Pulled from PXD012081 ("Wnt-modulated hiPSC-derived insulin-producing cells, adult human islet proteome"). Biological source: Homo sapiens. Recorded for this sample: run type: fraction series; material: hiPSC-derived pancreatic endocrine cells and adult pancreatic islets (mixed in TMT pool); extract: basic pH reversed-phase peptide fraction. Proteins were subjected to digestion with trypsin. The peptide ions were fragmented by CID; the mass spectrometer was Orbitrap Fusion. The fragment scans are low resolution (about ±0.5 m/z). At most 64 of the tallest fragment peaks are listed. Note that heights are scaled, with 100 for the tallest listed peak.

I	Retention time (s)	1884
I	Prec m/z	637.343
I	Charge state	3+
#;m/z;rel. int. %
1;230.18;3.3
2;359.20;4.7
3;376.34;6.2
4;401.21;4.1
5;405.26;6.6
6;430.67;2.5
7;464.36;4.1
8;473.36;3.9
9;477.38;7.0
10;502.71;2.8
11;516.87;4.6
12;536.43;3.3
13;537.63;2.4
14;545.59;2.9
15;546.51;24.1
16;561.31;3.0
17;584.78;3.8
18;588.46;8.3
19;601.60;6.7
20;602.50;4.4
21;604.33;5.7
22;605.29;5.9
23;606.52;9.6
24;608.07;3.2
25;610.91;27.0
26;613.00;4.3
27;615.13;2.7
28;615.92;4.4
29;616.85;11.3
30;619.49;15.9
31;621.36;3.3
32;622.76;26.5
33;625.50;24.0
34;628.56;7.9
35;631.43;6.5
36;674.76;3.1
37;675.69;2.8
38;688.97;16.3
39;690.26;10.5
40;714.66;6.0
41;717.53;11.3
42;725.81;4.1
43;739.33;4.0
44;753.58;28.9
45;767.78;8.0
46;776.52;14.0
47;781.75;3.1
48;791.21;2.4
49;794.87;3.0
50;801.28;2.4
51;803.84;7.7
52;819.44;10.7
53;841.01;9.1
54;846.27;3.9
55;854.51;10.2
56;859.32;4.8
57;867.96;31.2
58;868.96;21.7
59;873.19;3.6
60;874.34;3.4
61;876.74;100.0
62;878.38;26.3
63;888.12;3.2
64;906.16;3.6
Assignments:
405.26  y3 +TER
546.51  y7 2+
610.91  y8 2+ +E
776.52  y11 2+ +TTE
359.20  b1 +(+229.16)-E
561.31  b3 +TT
690.26  b4 +E
819.44  b5 +E
688.97  b8 2+ +SIK(+229.16)
753.58  b9 2+ +E
867.96  b11 2+ +TE
Likeliest peptide: (+229.16)-ETTEESIK(+229.16)ETER (99%)
Chemical formula: C74[13C]8H138N18[15N]2O31
Calculated mass: 1909.0046 Da
Backbone bonds with an ion: 7 of 11
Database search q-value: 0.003
Source protein: Guanine deaminase (GDA, Q9Y2T3)
Location: 182-193
Precursor neutral mass: 1909.007 Da